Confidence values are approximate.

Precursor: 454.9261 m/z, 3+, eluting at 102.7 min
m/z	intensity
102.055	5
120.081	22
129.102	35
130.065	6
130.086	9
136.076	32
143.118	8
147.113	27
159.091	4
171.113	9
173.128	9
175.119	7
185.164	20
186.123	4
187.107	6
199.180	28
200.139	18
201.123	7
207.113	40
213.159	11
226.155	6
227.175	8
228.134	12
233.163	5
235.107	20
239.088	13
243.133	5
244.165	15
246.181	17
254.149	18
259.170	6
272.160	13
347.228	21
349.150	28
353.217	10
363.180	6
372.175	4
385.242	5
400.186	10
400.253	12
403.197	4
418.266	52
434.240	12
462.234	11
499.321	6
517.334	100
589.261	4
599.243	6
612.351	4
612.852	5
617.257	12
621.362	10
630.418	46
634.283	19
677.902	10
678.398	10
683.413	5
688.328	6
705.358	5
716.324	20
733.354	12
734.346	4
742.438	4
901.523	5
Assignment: YANIGDVIVATVK, probability 0.99
PTMs: none
Elemental formula: C62H103N15O19
Calculated monoisotopic mass: 1361.7555 Da
Precursor mass error: +0.7 ppm
Measured neutral mass: 1361.756 Da
Stretches of unproven order: Y1-A2, G5-D6
Matched peaks: y1 147.113, y2 246.181, y3 347.228, y4 418.266, y5 517.334, y5(2+) 259.170, y6 630.418, b2 235.107, b3 349.150, b4 462.234, b6 634.283, b7 733.354, y1-H2O 129.102, y1-NH3 130.086, y4-H2O 400.253, y4-NH3(2+) 201.123, y5-H2O 499.321, b6-NH3 617.257, b7-NH3 716.324, a2 207.113, a4 434.240, a7 705.358, internal IG-CO 143.118, internal IG 171.113, internal VI-CO 185.164, internal NI-CO 200.139, internal VI 213.159, internal NI 228.134, internal VAT-H2O 254.149, internal VAT 272.160, internal IVAT 385.242, imm Y 136.076

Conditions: Proteins were proteolysed with trypsin.